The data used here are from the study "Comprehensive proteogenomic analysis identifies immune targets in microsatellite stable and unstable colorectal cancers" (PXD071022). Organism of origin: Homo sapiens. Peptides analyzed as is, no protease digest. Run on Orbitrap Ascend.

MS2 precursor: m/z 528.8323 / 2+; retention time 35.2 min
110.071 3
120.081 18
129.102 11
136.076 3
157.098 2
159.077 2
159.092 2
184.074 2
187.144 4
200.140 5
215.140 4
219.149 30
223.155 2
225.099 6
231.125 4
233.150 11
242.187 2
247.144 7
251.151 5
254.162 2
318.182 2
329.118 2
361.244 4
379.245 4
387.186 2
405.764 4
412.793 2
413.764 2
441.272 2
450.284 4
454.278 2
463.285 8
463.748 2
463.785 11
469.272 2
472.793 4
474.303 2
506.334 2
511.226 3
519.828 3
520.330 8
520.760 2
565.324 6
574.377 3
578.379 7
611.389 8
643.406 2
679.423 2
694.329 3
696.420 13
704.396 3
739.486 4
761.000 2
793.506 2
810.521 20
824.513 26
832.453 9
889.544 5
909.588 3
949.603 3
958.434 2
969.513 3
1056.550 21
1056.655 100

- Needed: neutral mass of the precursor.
  Taking the proton mass 1.00728 off the m/z and then multiplying by 2 gives 1055.650 Da.

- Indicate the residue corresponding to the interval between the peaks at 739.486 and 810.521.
  gap=71.035; residue=alanine (A); residue mass=71.037

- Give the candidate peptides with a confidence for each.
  {"FVAKHLKTI": "near certain, 99%"}

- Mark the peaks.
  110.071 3 imm. H
120.081 18 imm. F
129.102 11 none
136.076 3 none
157.098 2 none
159.077 2 none
159.092 2 none
184.074 2 none
187.144 4 none
200.140 5 int. AK
215.140 4 y2-H2O
219.149 30 a2
223.155 2 int. HL-CO
225.099 6 none
231.125 4 none
233.150 11 y2
242.187 2 int. LK
247.144 7 b2
251.151 5 int. HL
254.162 2 none
318.182 2 b3
329.118 2 none
361.244 4 y3
379.245 4 int. KHL
387.186 2 none
405.764 4 y7^2+
412.793 2 none
413.764 2 none
441.272 2 none
450.284 4 int. AKHL
454.278 2 b8-H2O^2+
463.285 8 b8^2+
463.748 2 none
463.785 11 none
469.272 2 none
472.793 4 none
474.303 2 none
506.334 2 none
511.226 3 none
519.828 3 p-H2O^2+
520.330 8 none
520.760 2 none
565.324 6 b5-H2O
574.377 3 none
578.379 7 none
611.389 8 y5
643.406 2 none
679.423 2 none
694.329 3 none
696.420 13 b6
704.396 3 none
739.486 4 y6
761.000 2 none
793.506 2 none
810.521 20 y7
824.513 26 b7
832.453 9 none
889.544 5 none
909.588 3 y8
949.603 3 none
958.434 2 none
969.513 3 none
1056.550 21 none
1056.655 100 p

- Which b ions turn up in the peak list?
  b2, b3, b6, b7 and b8.

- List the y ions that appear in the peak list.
  y2, y3, y5, y6, y7 and y8.